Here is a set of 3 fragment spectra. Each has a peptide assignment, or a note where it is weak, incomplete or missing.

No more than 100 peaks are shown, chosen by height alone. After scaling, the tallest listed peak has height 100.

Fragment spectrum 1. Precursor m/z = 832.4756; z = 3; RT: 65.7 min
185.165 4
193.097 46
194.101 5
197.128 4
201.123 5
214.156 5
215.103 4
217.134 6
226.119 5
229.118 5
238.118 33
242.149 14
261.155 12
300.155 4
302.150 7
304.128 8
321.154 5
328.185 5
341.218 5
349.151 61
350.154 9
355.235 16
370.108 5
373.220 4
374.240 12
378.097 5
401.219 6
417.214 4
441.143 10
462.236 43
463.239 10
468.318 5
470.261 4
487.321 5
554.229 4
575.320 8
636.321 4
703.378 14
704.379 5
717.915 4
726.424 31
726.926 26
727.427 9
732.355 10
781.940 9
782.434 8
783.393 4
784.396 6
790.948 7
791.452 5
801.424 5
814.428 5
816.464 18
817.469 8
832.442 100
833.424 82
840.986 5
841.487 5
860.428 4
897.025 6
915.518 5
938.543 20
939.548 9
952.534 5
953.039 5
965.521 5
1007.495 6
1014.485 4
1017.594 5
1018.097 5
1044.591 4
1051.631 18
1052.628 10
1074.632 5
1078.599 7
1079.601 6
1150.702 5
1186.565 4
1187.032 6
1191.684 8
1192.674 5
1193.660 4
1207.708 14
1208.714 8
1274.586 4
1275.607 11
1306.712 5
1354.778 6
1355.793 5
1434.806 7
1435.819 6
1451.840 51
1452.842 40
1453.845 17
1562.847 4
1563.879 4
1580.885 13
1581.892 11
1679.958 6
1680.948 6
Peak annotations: a1+ 193.097 | a1+ isotope 194.101 | int. IS 201.123 | int. QL-CO 214.156 | int. VE 229.118 | int. QL 242.149 | y2+ 261.155 | int. PFG 302.150 | a2+ 321.154 | int. QLV 341.218 | b2+ 349.151 | b2+ isotope 350.154 | int. QLL 355.235 | y3+ 374.240 | int. PFGV 401.219 | b3+ 462.236 | b3+ isotope 463.239 | int. LLQL 468.318 | int. QLVE 470.261 | y4+ 487.321 | b4+ 575.320 | b5+ 703.378 | b5+ isotope 704.379 | y13-NH3++ 717.915 | y13++ 726.424 | y13++ isotope 726.926 | y13++ 2nd isotope 727.427 | y14-H2O++ 781.940 | y14++ 790.948 | y14++ isotope 791.452 | b6+ 816.464 | b6+ isotope 817.469 | y16++ 897.025 | b7+ 915.518 | y8+ 938.543 | y8+ isotope 939.548 | y17-NH3++ 952.534 | y17-NH3++ isotope 953.039 | y18++ 1017.594 | y18++ isotope 1018.097 | b8+ 1044.591 | y9+ 1051.631 | y9+ isotope 1052.628 | y10+ 1150.702 | y11+ 1207.708 | y11+ isotope 1208.714 | y12+ 1354.778 | y12+ isotope 1355.793 | y13-NH3+ 1434.806 | y13-NH3+ isotope 1435.819 | y13+ 1451.840 | y13+ isotope 1452.842 | y13+ 2nd isotope 1453.845 | y14-H2O+ 1562.847 | y14-NH3+ 1563.879 | y14+ 1580.885 | y14+ isotope 1581.892 | y15+ 1679.958 | y15+ isotope 1680.948
Peptide call: [Carbamidomethyl]-YQLLQLVEPFGVISNHLILNK
Certainty: moderate
Neutral mass: 2494.405 Da

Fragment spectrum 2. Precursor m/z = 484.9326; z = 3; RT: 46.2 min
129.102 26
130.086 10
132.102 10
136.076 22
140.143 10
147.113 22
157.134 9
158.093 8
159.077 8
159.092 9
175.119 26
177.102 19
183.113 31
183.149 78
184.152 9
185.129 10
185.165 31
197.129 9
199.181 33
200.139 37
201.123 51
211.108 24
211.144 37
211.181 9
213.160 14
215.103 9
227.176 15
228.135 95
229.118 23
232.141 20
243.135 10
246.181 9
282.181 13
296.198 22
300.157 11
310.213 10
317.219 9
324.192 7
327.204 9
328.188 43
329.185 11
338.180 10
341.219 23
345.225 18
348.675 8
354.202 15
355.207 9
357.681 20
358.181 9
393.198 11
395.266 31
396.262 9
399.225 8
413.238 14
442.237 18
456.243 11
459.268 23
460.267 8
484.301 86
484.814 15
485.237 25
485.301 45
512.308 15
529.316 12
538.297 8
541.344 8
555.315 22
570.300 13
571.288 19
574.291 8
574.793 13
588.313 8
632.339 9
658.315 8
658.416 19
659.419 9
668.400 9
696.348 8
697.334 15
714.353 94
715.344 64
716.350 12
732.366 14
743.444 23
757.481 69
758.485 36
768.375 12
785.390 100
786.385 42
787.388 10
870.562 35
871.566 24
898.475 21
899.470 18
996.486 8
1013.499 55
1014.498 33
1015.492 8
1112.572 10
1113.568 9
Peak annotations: -
Peptide call: unidentified
Neutral mass: 1451.776 Da

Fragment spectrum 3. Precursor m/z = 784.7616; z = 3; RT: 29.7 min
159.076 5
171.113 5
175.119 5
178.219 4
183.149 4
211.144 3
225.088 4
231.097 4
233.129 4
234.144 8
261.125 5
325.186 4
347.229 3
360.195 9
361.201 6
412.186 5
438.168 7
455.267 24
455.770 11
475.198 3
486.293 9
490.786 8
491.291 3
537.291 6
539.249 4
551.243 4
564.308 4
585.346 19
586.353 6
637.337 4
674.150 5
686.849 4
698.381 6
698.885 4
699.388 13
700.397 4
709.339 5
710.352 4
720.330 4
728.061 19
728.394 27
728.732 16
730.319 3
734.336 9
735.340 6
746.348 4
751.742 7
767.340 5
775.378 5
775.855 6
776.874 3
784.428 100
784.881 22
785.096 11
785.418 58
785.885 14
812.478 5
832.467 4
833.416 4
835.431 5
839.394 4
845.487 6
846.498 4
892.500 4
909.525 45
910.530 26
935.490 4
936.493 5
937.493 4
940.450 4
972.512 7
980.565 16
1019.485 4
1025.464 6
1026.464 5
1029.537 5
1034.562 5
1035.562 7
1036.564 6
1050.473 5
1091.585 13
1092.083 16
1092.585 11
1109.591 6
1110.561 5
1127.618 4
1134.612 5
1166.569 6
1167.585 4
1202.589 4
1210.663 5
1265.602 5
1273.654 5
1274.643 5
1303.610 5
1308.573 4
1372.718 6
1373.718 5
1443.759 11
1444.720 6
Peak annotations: b2+ 171.113 | y1+ 175.119 | int. PLN 325.186 | y3+ 360.195 | y8++ 455.267 | y8++ isotope 455.770 | y9++ 490.786 | y9++ isotope 491.291 | y5+ 585.346 | y5+ isotope 586.353 | b12++ 686.849 | y6+ 699.388 | y6+ isotope 700.397 | b6+ 720.330 | y19+++ 728.061 | y19+++ isotope 728.394 | y19+++ 2nd isotope 728.732 | int. PEEH[Carbamidomethyl]PV 746.348 | y20+++ 751.742 | y7+ 812.478 | y8-NH3+ 892.500 | y8+ 909.525 | y8+ isotope 910.530 | y9+ 980.565 | b9+ 1029.537 | y18-NH3++ 1034.562 | y19++ 1091.585 | y19++ isotope 1092.083 | y19++ 2nd isotope 1092.585 | y10+ 1109.591 | y11+ 1210.663 | b12+ 1372.718 | b12+ isotope 1373.718 | b13+ 1443.759
Peptide call: VAPEEH[Carbamidomethyl]PVLLTEAPLNPKANR
Certainty: very weak
Runners-up: VAPE[Carbamidomethyl]EHPVLLTEAPLNPKANR [very weak]; VAPEE[Carbamidomethyl]HPVLLTEAPLNPKANR [very weak]
Too few site-determining ions to place the modification firmly.
Neutral mass: 2351.263 Da

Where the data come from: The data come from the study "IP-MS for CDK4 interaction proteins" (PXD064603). The biological material was derived from Homo sapiens. Conditions of this sample: strain: HEK-293T; material: cells; genotype: Flag-CDK4 overexpression; treatment: anti-Flag immunoprecipitation; time: 48 h after transfection; extract: Flag M2-agarose pull-down, SDS-PAGE. Protein cleavage by trypsin. Instrument used: Orbitrap Fusion Lumos. Fragmentation used: HCD.